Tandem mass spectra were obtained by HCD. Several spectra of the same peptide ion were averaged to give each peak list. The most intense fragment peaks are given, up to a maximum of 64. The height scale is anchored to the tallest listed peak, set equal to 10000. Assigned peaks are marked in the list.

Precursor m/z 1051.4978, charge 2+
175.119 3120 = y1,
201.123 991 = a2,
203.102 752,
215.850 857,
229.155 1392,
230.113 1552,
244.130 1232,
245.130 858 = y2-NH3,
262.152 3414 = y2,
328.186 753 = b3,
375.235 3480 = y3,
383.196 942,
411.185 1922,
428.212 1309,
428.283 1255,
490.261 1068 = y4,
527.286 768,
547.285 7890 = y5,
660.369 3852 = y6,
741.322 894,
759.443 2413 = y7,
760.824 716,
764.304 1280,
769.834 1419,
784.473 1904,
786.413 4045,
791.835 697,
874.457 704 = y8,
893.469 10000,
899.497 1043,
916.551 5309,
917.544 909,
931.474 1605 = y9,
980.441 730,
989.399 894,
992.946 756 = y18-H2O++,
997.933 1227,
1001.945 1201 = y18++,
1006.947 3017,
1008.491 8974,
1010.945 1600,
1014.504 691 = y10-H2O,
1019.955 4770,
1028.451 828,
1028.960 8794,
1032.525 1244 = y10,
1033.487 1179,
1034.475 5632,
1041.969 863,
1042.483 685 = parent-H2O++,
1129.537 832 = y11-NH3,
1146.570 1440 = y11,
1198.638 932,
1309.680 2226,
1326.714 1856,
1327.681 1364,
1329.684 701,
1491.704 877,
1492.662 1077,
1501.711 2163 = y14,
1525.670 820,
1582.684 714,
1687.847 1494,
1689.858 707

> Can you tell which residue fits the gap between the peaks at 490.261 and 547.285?
The separation is 57.024, consistent with glycine (G) at residue mass 57.021.

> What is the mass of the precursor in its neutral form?
That works out to 2100.981 Da: (m/z − 1.00728) × 2.

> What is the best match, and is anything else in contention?
VEVET(carb)PEENTGDVIGDLSR - secure, 99%

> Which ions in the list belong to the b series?
b3.